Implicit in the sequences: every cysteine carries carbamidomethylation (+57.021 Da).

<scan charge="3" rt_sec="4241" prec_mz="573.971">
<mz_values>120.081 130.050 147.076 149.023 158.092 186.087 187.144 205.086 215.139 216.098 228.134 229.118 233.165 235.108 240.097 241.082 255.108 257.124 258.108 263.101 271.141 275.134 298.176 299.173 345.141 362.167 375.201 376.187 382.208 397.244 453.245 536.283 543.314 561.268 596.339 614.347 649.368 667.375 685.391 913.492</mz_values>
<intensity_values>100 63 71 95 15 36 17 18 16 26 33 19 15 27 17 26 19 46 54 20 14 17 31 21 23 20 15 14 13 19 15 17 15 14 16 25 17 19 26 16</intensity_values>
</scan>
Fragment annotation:
- 147.076: y1 +Q
- 275.134: y2 +Q
- 362.167: y3 +S
- 215.139: b2 +IT
- 543.314: b5 +TVQ
- 614.347: b6 +A
- 685.391: b7 +A
- 913.492: b9 +ID
- 130.050: y1-NH3
- 257.124: y2-H2O
- 258.108: y2-NH3
- 345.141: y3-NH3
- 298.176: b3-H2O
- 397.244: b4-H2O
- 596.339: b6-H2O
- 667.375: b7-H2O
- 187.144: a2
- 158.092: internal NA-CO
- 186.087: internal NA
- 216.098: internal SQ
- 228.134: internal VQ
- 229.118: internal ID
- 235.108: internal DF-CO
- 263.101: internal DF
- 271.141: internal QAA
- 299.173: internal VQA
- 375.201: internal FIN
- 376.187: internal IDF
- 120.081: immonium F
Best match: ITTVQAAIDFINASQQ (99%)
Mods: none
Theoretical neutral mass: 1718.8839 Da
Share of listed intensity explained: 76%
Bonds covered: 8 of 15
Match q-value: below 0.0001
Precursor neutral mass: 1718.891 Da
Stretches of unproven order: I1-T2, T3-Q5, I8-D9, F10-A13

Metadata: Protein digestion was performed with trypsin. Recorded with HCD fragmentation (instrument: Q Exactive HF).